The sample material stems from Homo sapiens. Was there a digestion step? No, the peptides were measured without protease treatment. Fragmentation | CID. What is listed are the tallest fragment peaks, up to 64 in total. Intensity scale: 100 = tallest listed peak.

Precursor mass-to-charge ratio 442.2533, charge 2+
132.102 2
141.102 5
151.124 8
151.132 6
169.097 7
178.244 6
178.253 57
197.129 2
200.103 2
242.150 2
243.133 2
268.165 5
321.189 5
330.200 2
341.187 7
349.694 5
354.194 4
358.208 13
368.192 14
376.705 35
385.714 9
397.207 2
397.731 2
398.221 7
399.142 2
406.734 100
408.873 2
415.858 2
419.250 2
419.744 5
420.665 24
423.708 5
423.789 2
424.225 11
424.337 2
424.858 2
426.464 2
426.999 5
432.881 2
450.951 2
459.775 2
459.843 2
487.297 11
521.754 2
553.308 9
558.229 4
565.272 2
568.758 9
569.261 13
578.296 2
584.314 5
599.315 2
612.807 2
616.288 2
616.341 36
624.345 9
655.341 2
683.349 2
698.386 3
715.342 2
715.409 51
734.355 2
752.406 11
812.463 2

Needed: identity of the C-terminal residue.
The residue is leucine or isoleucine (L/I).

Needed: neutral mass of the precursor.
M = (m/z − 1.00728) × 2 = 882.492 Da.

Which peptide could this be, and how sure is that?
APVERAQL
Probability: 0.99

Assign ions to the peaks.
y1 132.102, y4 487.297, y5 616.341, y6 715.409, y6++ 358.208, y7 812.463, y7++ 406.734, b2 169.097, b3 268.165, b4 397.207, b5 553.308, b6 624.345, b7 752.406, b7++ 376.705, y2-H2O 242.150, y2-NH3 243.133, y5-NH3 599.315, y6-NH3 698.386, y6-NH3++ 349.694, y7-H2O++ 397.731, y7-NH3++ 398.221, b7-NH3++ 368.192, a2 141.102, PV internal 197.129, AQ internal 200.103

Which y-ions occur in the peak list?
y1, y4, y5, y6 and y7.

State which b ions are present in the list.
b2, b3, b4, b5, b6 and b7.

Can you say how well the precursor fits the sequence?
Against the calculated m/z of 442.2534, the error is -0.3 ppm.

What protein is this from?
Peptide deformylase, mitochondrial (PDF, Q9HBH1), residues 80 to 87.